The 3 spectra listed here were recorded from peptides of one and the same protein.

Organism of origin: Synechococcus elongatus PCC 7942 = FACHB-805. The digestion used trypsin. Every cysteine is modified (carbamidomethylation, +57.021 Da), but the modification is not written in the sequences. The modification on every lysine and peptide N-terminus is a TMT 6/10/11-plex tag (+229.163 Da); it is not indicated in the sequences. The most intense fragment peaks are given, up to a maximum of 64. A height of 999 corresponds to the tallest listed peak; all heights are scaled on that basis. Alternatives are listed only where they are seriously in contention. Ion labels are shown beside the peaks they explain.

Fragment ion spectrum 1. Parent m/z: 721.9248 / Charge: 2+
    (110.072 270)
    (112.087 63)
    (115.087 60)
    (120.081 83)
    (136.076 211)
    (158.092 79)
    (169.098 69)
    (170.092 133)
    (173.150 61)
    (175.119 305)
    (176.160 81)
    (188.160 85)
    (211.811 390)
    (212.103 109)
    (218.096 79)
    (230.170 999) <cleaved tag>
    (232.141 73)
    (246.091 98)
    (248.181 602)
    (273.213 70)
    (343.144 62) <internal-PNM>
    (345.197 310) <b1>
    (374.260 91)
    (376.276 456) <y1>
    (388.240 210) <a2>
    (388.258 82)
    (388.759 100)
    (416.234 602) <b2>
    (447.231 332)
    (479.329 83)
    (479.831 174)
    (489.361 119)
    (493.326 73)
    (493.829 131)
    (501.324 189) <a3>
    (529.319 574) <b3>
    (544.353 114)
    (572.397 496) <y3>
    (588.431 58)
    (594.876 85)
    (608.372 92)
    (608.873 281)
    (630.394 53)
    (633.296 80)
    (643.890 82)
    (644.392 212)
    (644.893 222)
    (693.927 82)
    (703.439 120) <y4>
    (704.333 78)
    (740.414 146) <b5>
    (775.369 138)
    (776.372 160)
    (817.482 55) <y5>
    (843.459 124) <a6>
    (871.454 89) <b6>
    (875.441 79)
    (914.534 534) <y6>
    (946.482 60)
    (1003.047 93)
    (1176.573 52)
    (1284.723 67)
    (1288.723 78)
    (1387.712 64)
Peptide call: DALPNMPVK (confident)
Further peaks fit a co-eluting peptide: SKTPLTEAVAAADSQGR/3 at m/z 720.74, with y1 175.119, y2 232.141, y4 447.231, y6 633.296, y7 704.333, y8 775.369

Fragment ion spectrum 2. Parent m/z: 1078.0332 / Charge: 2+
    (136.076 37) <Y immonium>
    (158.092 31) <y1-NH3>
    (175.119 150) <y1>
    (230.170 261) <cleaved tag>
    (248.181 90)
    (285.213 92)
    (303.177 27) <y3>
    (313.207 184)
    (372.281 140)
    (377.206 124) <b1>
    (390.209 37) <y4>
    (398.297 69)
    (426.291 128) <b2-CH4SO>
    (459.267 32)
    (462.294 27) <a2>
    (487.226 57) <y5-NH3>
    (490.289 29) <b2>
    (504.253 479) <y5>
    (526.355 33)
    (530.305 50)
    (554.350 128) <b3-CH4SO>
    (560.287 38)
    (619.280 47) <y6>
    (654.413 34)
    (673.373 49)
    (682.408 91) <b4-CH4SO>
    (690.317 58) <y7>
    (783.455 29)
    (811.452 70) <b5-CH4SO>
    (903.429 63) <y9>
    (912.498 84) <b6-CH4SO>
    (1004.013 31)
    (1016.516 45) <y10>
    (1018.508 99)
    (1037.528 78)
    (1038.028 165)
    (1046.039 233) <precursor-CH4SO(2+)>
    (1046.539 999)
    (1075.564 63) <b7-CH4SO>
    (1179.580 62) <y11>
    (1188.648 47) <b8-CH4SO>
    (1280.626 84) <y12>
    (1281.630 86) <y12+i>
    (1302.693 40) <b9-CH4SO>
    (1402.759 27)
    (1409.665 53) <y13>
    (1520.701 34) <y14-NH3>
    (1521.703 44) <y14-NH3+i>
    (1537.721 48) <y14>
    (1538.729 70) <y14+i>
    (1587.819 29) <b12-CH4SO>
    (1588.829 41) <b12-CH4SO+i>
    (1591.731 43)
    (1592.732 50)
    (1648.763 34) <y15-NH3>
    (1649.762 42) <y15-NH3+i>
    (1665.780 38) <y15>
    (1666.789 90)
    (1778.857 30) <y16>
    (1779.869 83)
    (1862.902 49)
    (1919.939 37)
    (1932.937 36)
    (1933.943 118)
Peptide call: M(ox)IQQETYLNVADNSGAR (confident)

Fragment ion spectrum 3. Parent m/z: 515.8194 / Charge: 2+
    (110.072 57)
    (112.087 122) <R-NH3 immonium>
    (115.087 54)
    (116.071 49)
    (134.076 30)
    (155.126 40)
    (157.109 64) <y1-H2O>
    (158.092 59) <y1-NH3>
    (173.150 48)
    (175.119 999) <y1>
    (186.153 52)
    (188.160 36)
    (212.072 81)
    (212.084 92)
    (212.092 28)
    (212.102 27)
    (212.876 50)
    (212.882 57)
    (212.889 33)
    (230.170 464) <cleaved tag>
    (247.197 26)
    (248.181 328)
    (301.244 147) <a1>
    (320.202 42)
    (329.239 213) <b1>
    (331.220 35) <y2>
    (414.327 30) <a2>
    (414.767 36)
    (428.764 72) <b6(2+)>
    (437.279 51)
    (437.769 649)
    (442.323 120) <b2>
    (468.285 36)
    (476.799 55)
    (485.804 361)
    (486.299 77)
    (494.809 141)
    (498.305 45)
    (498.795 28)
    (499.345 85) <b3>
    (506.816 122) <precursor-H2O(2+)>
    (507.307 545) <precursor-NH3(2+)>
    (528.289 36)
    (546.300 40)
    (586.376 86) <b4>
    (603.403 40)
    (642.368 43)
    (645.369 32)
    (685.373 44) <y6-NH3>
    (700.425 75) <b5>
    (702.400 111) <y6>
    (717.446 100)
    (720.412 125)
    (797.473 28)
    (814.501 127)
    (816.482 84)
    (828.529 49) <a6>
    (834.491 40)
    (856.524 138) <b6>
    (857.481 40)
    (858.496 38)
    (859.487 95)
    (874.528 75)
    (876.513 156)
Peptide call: VLGSNRR (confident)

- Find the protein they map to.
  Large ribosomal subunit protein uL14 (rplN, Q31L17).

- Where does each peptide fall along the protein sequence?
  MIQQETYLNVADNSGAR (1-17), VLGSNRR (24-30), DALPNMPVK (44-52).

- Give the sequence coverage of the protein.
  27% of the protein: 33 of 121 residues.